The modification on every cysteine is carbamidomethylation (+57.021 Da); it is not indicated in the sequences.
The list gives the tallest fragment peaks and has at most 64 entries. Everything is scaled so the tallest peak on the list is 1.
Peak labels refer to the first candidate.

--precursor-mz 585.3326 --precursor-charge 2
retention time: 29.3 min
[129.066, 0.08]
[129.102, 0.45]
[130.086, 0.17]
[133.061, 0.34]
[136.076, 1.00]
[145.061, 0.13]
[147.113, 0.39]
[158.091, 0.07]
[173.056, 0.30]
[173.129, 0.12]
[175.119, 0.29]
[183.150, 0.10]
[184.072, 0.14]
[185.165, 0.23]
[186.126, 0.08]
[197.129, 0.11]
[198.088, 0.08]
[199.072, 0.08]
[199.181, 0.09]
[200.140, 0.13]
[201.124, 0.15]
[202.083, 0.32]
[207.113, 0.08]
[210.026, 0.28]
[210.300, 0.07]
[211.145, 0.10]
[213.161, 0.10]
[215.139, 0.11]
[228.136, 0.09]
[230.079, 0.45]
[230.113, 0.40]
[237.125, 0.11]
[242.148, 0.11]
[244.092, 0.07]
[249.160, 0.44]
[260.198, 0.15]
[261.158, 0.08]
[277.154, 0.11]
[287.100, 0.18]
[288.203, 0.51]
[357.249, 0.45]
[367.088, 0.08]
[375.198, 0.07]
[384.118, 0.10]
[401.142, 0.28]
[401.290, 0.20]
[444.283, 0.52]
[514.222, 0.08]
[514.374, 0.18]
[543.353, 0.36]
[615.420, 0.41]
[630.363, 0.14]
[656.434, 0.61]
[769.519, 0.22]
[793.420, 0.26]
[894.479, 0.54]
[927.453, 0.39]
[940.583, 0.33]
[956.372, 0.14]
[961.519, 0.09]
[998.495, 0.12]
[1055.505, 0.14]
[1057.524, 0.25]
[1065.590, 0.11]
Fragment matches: 147.113 y1 +K | 260.198 y2 +L | 357.249 y3 +P | 444.283 y4 +S | 543.353 y5 +V | 656.434 y6 +L | 769.519 y7 +I | 940.583 y9 +GN | 230.079 b2 +ND | 287.100 b3 +G | 401.142 b4 +N | 514.222 b5 +I | 129.102 y1-H2O | 130.086 y1-NH3 | 384.118 b4-NH3 | 202.083 a2
Leading candidate: NDGNILVSPLK - 99%
Modified residues: none
Formula: C51H88N14O17
Calculated mass: 1168.6452 Da
Cleavages seen: 9 of 10
Order not shown by the fragments: N1-D2

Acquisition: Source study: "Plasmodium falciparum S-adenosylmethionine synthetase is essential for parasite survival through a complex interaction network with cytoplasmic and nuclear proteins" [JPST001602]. Conditions of this sample: organism: Plasmodium falciparum; strain: NF54; extract: streptavidin pull-down of biotinylated proteins; method: nanoLC-MS/MS Orbitrap Exploris 480 DDA positive mode. Protease used: trypsin. Fragmentation used: HCD.